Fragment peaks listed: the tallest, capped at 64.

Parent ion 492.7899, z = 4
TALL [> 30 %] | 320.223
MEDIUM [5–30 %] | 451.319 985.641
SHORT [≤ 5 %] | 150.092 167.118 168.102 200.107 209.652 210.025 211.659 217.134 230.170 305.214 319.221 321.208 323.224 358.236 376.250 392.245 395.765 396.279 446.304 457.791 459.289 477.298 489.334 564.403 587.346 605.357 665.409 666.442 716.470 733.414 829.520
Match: [+304.2071]-ATQQLQNTSQLK[+304.2071], probability 99%
Theoretical neutral mass: 1967.1297 Da; Precursor mass error: +0.4 ppm; Intensity explained: 16%; Neutral mass: 1967.130 Da
Peak annotations: 451.319 (y1) | 564.403 (y2) | 376.250 (b1) | 477.298 (b2) | 605.357 (b3) | 733.414 (b4) | 459.289 (b2-H2O) | 587.346 (b3-H2O) | 305.214 (tag ion)

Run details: Protease used: trypsin. Run on Orbitrap Exploris 480. Note that fragments of known charge are reported as if singly charged.